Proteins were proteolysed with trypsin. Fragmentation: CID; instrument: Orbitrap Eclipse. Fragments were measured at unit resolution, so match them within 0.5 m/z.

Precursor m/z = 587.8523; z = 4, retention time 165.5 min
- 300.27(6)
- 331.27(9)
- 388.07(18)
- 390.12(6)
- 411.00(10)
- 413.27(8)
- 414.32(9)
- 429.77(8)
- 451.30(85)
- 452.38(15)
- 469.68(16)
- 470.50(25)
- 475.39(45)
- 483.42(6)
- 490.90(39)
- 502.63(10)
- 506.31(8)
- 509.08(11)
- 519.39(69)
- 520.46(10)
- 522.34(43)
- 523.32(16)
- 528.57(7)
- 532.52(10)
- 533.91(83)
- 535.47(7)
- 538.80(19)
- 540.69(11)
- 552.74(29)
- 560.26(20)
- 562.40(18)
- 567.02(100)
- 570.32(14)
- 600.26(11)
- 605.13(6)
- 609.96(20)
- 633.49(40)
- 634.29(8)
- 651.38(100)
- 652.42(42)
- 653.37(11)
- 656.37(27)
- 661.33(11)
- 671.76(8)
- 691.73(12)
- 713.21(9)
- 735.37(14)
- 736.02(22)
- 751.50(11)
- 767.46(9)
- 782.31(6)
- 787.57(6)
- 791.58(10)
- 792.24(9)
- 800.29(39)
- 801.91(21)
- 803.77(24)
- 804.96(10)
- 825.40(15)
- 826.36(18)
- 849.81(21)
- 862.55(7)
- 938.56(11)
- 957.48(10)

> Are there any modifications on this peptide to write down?
Yes, namely a TMTpro tag on the N-terminus, a TMTpro tag on K7 and a TMTpro tag on K12.

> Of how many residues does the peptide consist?
Residue count: 12.

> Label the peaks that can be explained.
451.30	y1
452.38	y1+i
519.39	b6^2
522.34	y2
523.32	y2+i
651.38	y3
652.42	y3+i
656.37	y6^2
735.37	b7^2
800.29	b8^2
825.40	b4
849.81	b9^2
862.55	y5-17
938.56	b5

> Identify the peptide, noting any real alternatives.
(tmtpro)-YLDEIVK(tmtpro)EVEAK(tmtpro) [99%]